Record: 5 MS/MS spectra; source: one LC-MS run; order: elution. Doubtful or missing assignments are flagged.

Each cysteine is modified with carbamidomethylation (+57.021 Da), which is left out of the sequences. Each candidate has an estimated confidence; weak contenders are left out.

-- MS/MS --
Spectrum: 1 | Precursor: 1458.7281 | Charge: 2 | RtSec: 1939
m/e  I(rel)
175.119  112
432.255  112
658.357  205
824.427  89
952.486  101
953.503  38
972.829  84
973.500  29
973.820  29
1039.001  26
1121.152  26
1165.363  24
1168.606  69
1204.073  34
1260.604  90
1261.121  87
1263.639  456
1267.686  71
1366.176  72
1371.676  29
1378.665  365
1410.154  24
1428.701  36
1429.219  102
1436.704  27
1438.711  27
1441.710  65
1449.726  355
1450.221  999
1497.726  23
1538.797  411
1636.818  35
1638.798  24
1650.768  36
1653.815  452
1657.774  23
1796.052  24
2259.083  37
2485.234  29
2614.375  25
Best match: GKPNIGQEQPVDDAAEVPQREPEKER (0.90)
Calculated mass: 2915.4373 Da
Cleavages seen: 12 of 25
Assignments: y1 at 175.119; y3 at 432.255; y5 at 658.357; y9 at 1168.606; y10 at 1267.686; y13 at 1538.797; y14 at 1653.815; y21 2+ at 1204.073; y22 2+ at 1260.604; y24 2+ at 1366.176; b8 at 824.427; b9 at 952.486; b12 at 1263.639; b13 at 1378.665; b21 at 2259.083; b23 at 2485.234; b25 2+ at 1371.676; y14-NH3 at 1636.818; p-H2O 2+ at 1449.726; p-NH3 2+ at 1450.221

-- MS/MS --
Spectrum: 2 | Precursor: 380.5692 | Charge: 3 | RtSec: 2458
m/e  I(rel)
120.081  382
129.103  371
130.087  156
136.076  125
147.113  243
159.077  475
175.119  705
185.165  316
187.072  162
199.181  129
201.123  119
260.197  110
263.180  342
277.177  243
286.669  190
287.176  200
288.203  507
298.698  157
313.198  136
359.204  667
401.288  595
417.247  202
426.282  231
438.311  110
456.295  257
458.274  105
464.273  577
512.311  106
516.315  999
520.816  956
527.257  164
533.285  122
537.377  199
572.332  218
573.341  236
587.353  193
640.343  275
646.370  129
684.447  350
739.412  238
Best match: VIRSPADLIR (0.99)
Calculated mass: 1138.6822 Da
Cleavages seen: 8 of 9
Assignments: y1 at 175.119; y2 at 288.203; y3 at 401.288; y4 at 516.315; y5 at 587.353; y8 2+ at 464.273; y9 2+ at 520.816; b4 at 456.295; b5 2+ at 277.177; b7 at 739.412; a2 at 185.165; internal AD-CO at 159.077; internal AD at 187.072

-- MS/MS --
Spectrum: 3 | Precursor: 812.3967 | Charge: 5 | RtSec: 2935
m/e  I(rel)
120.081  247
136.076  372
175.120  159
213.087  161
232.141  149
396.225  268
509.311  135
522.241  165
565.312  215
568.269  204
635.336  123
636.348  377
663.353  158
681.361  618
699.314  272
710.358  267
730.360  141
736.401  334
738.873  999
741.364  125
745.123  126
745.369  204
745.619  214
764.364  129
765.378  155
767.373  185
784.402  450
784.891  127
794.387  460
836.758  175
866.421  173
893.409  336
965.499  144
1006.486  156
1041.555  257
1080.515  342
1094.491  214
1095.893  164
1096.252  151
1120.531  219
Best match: FTFSHFVVDPDQEYEVTVHHLPKPIPDGDPNHQSK as its M+1 isotope (0.55)
Assignments: y6 at 710.358; y10 at 1094.491; y14 2+ at 765.378; y22 3+ at 836.758; b7 at 866.421; b8 at 965.499; b9 at 1080.515; imm. F at 120.081; imm. Y at 136.076

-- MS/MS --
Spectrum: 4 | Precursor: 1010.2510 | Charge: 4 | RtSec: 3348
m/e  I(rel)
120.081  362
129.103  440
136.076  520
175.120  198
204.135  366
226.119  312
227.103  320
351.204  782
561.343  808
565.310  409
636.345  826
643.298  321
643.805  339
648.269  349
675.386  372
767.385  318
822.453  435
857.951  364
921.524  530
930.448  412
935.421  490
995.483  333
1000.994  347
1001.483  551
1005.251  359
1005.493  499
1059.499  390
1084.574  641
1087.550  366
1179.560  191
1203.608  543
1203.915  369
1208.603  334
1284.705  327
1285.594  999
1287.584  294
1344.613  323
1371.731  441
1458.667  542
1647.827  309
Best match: LCPHPLLRPPPSAAPQAILCHPSLQPEEYMAYVQR as its M+1 isotope (0.30) / LCPHPLLRPPPSAAPQ[Deamidated]AILCHPSLQPEEYMAYVQR (0.15) / LCPHPLLRPPPSAAPQAILCHPSLQ[Deamidated]PEEYMAYVQR (0.15)
Assignments for the leading candidate: y1 at 175.120; y4 at 565.310; y5 at 636.345; y6 at 767.385; y7 at 930.448; y8 at 1059.499; y10 at 1285.594; y10 2+ at 643.298; b16-H2O 2+ at 857.951; p-H2O 4+ at 1005.493; imm. Y at 136.076; y10 2+ isotope at 643.805

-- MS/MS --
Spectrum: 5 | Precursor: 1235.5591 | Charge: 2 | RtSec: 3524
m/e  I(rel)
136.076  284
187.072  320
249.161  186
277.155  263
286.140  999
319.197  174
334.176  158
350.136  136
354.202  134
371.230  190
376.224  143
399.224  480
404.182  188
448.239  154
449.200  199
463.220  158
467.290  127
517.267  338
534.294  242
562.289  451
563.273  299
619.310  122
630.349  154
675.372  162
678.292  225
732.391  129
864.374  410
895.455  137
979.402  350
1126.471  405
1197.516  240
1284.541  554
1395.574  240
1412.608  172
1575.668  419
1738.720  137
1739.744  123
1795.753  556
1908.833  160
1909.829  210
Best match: GEVLYLGYYQSAFDWDDETAK (0.99)
Calculated mass: 2469.1012 Da
Cleavages seen: 17 of 20
Assignments: y3 at 319.197; y4 at 448.239; y5 at 563.273; y6 at 678.292; y7 at 864.374; y8 at 979.402; y9 at 1126.471; y10 at 1197.516; y11 at 1284.541; y12 at 1412.608; y13 at 1575.668; y14 at 1738.720; y15 at 1795.753; y16 at 1908.833; b2 at 187.072; b3 at 286.140; b4 at 399.224; b5 at 562.289; b6 at 675.372; b7 at 732.391; b8 at 895.455; y12-NH3 at 1395.574; a4 at 371.230; a5 at 534.294; internal LY-CO at 249.161; internal LY at 277.155; internal YLG at 334.176; internal VLY at 376.224; imm. Y at 136.076; y16 isotope at 1909.829

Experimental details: Source species: Homo sapiens. The sample was digested using trypsin. Fragmentation used: HCD.